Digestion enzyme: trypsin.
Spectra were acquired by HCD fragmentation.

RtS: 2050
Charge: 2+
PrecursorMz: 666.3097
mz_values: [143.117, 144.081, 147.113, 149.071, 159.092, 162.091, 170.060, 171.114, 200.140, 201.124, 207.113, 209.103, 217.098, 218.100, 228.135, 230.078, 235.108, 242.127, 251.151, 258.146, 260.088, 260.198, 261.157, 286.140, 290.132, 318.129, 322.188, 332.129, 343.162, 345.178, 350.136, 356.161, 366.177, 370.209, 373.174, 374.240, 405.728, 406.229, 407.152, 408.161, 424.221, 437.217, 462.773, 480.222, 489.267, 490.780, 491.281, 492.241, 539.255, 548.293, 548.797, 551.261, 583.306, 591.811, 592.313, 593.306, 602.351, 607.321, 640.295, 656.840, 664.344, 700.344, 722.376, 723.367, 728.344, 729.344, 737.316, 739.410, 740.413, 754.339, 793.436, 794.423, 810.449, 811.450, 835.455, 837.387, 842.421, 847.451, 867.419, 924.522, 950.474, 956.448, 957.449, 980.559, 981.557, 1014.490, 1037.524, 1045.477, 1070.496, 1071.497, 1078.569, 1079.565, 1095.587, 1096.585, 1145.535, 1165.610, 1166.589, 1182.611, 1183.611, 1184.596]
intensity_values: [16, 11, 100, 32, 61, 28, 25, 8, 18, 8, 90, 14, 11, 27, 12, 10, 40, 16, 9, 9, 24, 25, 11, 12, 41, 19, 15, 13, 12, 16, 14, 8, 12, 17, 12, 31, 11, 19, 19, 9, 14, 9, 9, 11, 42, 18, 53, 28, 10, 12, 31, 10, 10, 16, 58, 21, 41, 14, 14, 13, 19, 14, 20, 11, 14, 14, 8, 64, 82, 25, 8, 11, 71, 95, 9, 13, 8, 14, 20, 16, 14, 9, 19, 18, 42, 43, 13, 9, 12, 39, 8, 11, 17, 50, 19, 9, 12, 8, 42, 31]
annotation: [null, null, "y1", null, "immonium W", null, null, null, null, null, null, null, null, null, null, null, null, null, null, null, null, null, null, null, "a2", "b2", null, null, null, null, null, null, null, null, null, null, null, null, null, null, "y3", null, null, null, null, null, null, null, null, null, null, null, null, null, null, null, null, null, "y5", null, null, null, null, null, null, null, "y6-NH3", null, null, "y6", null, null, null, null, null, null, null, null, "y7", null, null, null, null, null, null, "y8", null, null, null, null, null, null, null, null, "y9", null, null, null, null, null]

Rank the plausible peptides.
WMFLNTDNYK, 99%

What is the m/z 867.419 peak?
The ion observed at m/z 867.419 is y7. It represents the last 7 residues (LNTDNYK), charge 1+.

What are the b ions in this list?
b2.

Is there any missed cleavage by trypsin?
The peptide contains none.

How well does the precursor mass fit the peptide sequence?
The calculated m/z is 666.3081, so the error is +2.4 ppm.